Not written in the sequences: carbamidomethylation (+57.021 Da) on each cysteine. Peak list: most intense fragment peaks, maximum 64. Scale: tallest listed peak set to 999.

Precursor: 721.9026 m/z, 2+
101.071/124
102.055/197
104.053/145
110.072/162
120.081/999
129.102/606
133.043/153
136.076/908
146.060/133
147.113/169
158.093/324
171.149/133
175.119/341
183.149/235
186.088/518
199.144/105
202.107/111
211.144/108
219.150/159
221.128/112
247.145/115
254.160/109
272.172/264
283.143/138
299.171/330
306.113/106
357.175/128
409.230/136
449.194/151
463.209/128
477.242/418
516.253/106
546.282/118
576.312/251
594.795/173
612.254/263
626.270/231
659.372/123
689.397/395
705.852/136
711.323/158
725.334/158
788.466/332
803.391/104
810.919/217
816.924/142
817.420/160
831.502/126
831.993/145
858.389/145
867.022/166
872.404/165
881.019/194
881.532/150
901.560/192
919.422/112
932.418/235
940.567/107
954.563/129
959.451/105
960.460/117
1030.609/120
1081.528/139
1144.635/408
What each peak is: y1 +R (175.119), y5 (477.242), y6 +V (576.312), y7 +L (689.397), y8 +V (788.466), y9 +L (901.560), y11 +NE (1144.635), b2 +NA (186.088), b3 +I (299.171), a2 (158.093), int(INE) (357.175), Imm-E (102.055)
Peptide: NAINELVLVGGSTR (99%)
Modified residues: none
Formula: C61H107N19O21
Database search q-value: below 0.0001
Organism: Ectocarpus siliculosus
Order taken from the database: N1-A2, N4-E5, G10-T13

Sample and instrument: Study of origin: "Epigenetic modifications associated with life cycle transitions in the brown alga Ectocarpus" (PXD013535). The sample derives from Ectocarpus siliculosus. Sample details: strain: Ec32; material: histones from isolated nuclei; extract: acid-extracted histones, SDS-PAGE gel band, protease digest. Proteins were digested with trypsin. MS2 spectra: HCD, acquired on Q Exactive HF-X.